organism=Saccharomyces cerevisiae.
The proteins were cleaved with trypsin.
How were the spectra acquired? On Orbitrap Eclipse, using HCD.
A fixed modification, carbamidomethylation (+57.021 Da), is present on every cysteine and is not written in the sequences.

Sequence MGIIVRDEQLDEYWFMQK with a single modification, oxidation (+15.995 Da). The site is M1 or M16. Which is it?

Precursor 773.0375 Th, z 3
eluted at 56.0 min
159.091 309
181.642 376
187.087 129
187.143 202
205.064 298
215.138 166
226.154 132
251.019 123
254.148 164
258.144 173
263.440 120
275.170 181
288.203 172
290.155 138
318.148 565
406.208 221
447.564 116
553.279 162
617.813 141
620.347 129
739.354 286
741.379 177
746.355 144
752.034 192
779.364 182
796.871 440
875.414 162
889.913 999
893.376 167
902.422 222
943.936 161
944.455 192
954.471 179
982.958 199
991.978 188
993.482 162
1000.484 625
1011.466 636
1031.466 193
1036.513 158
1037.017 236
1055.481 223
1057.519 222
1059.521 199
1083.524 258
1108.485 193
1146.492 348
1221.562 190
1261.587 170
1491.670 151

The modification is assigned to M1: M(+15.99)GIIVRDEQLDEYWFMQK. Localization to M1 is in line with b(3) at 318.148, y(15)^2 at 1000.484 and y(8) at 1146.492; localization to M16 is not.

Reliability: 0.99
Matched peaks: 275.170 (y(2)) | 406.208 (y(3)) | 553.279 (y(4)) | 739.354 (y(5)) | 902.422 (y(6)) | 1031.466 (y(7)) | 1146.492 (y(8)) | 943.936 (y(14)^2) | 1000.484 (y(15)^2) | 205.064 (b(2)) | 318.148 (b(3)) | 258.144 (y(2)-17) | 991.978 (y(15)-17^2) | 254.148 (b(3)-64) | 290.155 (a(3)) | 159.091 (imm W)